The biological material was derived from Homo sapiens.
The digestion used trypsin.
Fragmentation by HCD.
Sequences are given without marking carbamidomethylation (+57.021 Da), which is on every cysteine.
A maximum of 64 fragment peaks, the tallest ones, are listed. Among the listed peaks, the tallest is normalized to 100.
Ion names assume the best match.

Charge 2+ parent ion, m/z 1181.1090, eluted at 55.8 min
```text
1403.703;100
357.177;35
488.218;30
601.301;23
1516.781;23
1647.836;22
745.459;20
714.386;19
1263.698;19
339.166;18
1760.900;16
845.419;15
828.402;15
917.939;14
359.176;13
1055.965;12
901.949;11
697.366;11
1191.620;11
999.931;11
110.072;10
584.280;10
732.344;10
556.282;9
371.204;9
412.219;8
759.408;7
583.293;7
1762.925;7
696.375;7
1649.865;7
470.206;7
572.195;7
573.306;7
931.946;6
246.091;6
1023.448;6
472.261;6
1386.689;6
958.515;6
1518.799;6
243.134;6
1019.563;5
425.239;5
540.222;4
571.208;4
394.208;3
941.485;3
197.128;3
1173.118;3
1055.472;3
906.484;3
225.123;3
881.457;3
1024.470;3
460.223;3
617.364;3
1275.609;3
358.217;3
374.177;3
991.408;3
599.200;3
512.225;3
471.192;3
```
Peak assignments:
- 745.459: y6
- 1191.620: y10
- 1403.703: y12 +PD
- 1516.781: y13 +L
- 1647.836: y14 +M
- 1760.900: y15 +I
- 243.134: b2 +EL
- 357.177: b3 +N
- 488.218: b4 +M
- 601.301: b5 +I
- 714.386: b6 +I
- 845.419: b7 +M
- 958.515: b8 +L
- 225.123: b2-H2O
- 339.166: b3-H2O
- 470.206: b4-H2O
- 471.192: b4-NH3
- 583.293: b5-H2O
- 584.280: b5-NH3
- 696.375: b6-H2O
- 697.366: b6-NH3
- 828.402: b7-NH3
- 941.485: b8-NH3
- 460.223: a4
- 573.306: a5
- 246.091: int NM
- 358.217: int MII
- 359.176: int LNM
- 472.261: int LNMI
Potential peptides:
1. ELNMIIMLPDETTDLRTVEK 90%
Modified residues: none
Calculated mass: 2360.1967 Da
Error: +2.8 ppm
Explained intensity: 67%
Bonds covered: 9 of 19
Organism: Homo sapiens